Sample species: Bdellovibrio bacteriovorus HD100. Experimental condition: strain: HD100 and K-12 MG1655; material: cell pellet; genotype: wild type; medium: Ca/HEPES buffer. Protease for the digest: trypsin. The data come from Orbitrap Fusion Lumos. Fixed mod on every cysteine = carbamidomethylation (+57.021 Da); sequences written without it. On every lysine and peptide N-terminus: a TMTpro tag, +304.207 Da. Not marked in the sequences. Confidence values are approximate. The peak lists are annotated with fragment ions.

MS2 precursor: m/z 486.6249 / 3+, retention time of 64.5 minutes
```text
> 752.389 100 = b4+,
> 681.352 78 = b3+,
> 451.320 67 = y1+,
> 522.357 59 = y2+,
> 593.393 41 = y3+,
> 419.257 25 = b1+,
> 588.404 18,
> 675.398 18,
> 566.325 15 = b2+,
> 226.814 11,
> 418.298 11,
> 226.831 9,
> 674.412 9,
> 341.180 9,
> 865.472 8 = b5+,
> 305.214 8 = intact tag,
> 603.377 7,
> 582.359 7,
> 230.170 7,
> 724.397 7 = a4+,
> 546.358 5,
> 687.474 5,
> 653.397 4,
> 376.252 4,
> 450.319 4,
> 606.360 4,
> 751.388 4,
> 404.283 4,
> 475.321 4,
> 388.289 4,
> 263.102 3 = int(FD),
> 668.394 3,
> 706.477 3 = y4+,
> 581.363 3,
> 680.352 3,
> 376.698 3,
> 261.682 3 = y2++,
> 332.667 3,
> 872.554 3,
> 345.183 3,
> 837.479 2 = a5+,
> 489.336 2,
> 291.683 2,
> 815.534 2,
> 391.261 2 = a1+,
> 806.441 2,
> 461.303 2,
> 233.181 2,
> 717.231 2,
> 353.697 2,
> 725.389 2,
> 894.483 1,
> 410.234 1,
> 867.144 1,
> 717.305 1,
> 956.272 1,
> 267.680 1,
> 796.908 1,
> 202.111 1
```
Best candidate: NFDALAAK (99%)
Elemental formula: C54[13C]14H110N12[15N]4O18
Share of listed intensity explained: 68%
Bond coverage: 7 of 7
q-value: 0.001
Protein match: peptidylprolyl isomerase (ppiC, Q6MRQ6)
Species: Bdellovibrio bacteriovorus
Precursor neutral mass: 1456.853 Da